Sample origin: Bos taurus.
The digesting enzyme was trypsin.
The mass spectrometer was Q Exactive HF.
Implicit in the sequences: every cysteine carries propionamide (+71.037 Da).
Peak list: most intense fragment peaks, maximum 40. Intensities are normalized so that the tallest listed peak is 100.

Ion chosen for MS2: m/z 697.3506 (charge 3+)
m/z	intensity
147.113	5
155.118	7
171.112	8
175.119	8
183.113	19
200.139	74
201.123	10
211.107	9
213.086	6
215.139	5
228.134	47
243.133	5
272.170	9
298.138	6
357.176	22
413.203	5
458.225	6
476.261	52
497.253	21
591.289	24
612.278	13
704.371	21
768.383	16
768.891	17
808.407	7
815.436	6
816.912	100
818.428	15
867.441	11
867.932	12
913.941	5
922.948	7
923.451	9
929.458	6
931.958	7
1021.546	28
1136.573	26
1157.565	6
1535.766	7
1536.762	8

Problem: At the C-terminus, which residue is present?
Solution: Residue: arginine (R).

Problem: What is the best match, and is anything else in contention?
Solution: NLETPPCKN[Deamidated]GFLLDGFPR (confidence 98%)

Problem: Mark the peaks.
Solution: y1 at 175.12; y2 at 272.17; y4 at 476.26; y5 at 591.29; y6 at 704.37; y9 at 1021.55; y10 at 1136.57; y13 at 1535.77; y13++ at 768.38; y14++ at 816.91; y15++ at 867.44; y16++ at 931.96; b2 at 228.13; b3 at 357.18; b4 at 458.23; y14-NH3++ at 808.41; y16-H2O++ at 922.95; y16-NH3++ at 923.45; b2-NH3 at 211.11; a2 at 200.14; LE-CO internal at 215.14; LE internal at 243.13; PPCK internal at 497.25; PPCKN[Deamidated] internal at 612.28; y13++ isotope at 768.89; y13 isotope at 1536.76

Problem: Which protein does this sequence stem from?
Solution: Adenylate kinase 2, mitochondrial (AK2, P08166), residues 88 to 105.

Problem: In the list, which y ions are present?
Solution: y1, y2, y4, y5, y6, y9, y10, y13, y14, y15 and y16.

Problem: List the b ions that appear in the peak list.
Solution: b2, b3 and b4.

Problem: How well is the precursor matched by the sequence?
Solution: Calculated m/z: 697.3507; error: -0.1 ppm.